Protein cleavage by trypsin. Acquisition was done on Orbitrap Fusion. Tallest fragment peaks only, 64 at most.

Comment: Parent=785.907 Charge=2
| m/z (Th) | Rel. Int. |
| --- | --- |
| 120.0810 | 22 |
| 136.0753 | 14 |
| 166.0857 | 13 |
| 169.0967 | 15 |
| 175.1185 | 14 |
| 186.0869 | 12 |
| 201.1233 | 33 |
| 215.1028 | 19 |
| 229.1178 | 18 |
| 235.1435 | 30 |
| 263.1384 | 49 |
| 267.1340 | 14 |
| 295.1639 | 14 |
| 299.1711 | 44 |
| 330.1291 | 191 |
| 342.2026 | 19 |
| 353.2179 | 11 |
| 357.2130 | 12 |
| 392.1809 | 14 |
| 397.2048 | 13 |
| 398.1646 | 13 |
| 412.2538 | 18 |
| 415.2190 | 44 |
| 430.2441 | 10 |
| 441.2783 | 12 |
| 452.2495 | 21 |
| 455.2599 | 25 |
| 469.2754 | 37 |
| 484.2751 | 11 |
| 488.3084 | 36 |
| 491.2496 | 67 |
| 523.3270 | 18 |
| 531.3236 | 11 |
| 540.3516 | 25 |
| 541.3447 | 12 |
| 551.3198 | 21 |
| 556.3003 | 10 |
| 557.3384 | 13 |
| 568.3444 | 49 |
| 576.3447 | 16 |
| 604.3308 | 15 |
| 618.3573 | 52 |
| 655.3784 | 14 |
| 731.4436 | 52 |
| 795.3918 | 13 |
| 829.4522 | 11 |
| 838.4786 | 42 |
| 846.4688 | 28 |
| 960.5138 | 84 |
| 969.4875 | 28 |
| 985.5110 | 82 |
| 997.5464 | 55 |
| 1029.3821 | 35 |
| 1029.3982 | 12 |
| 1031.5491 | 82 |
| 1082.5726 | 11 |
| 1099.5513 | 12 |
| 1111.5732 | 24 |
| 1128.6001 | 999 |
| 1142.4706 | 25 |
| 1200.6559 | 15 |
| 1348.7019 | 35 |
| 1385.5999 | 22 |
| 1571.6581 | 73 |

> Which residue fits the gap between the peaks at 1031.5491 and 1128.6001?
Peak-to-peak difference 97.0510; matches proline (P), residue mass 97.0528.

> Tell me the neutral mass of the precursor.
1569.799 Da, obtained as 2 × (m/z − 1.00728).

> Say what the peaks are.
169.0967,int PA
175.1185,y1
186.0869,int AN
201.1233,int LS
215.1028,b2
229.1178,int DI
330.1291,b3
357.2130,int AITA
398.1646,int PAND
415.2190,y8-NH3²⁺
531.3236,y5
618.3573,y6
731.4436,y7
829.4522,y8-NH3
846.4688,y8
960.5138,y9
1031.5491,y10
1111.5732,y11-NH3
1128.6001,y11

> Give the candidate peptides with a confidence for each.
VDDIPANDLSAITAR
Probability correct: 99%